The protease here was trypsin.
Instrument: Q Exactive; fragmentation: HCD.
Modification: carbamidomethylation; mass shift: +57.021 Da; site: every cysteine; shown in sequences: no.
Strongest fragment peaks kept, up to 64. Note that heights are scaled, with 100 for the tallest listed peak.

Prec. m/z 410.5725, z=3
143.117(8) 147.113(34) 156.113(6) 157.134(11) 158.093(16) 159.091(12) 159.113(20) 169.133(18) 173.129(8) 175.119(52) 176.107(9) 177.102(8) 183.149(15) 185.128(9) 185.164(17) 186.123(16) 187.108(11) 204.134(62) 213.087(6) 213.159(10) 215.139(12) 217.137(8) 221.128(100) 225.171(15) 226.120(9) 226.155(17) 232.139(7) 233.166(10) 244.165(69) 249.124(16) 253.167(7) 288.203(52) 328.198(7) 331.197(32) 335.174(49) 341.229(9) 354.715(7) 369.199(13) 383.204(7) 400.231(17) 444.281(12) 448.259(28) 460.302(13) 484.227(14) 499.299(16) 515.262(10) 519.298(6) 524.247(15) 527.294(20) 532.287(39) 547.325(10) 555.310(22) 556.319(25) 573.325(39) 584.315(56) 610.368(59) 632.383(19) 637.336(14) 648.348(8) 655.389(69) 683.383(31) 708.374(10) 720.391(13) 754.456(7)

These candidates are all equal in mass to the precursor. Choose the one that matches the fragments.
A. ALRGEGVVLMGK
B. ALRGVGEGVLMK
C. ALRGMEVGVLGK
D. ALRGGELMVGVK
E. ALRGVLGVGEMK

Selected: A, ALRGEGVVLMGK. Totals of matched b and y ions: 10 for A, 5 for B, 5 for C, 4 for D and 3 for E.

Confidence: 0.99
Matched peaks:
- 147.113: y1
- 204.134: y2
- 335.174: y3
- 448.259: y4
- 547.325: y5
- 185.128: b2
- 341.229: b3
- 527.294: b5
- 584.315: b6
- 683.383: b7
- 186.123: y2-H2O
- 187.108: y2-NH3
- 157.134: a2
- 499.299: a5
- 556.319: a6
- 655.389: a7